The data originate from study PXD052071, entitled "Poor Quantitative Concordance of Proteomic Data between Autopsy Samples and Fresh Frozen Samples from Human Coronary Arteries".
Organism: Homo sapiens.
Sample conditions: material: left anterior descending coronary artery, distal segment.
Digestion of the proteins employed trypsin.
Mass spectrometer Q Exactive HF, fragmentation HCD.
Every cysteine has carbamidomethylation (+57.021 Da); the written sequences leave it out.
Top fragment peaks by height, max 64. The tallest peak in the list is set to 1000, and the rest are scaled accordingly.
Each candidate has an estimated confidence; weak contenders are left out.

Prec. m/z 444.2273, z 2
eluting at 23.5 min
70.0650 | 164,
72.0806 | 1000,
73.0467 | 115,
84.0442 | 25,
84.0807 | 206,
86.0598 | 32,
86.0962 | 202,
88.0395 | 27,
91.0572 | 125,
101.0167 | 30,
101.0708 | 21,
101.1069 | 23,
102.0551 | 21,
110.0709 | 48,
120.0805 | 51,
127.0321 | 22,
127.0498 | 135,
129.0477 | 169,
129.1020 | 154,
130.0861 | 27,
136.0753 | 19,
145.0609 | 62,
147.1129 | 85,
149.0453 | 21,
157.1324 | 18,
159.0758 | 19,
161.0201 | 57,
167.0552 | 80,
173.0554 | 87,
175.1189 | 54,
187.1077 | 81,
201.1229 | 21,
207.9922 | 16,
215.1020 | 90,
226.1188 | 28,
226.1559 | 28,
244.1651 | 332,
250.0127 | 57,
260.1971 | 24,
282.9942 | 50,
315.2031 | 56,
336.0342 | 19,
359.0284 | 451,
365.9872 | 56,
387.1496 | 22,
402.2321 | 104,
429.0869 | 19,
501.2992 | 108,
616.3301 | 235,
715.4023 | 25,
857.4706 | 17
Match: GDVDVSAPK, confident
Modifications: none; Molecular formula: C37H62N10O15; Calculated mass: 886.4396 Da; Matched intensity: 59%; Residues whose order the peaks leave open: G1-D2
Fragment matches: 72.0806 = immonium V; 244.1651 = y2; 616.3301 = y6; 84.0807 = immonium K-17; 70.0650 = immonium P; 129.1020 = y1-18; 501.2992 = y5; 402.2321 = y4; 215.1020 = internal DV; 173.0554 = b2; 147.1129 = y1; 187.1077 = internal VS; 145.0609 = a2; 315.2031 = y3; 226.1559 = y2-18; 130.0861 = y1-17; 88.0395 = immonium D; 715.4023 = y7; 101.1069 = immonium K; 387.1496 = b4; 159.0758 = internal SA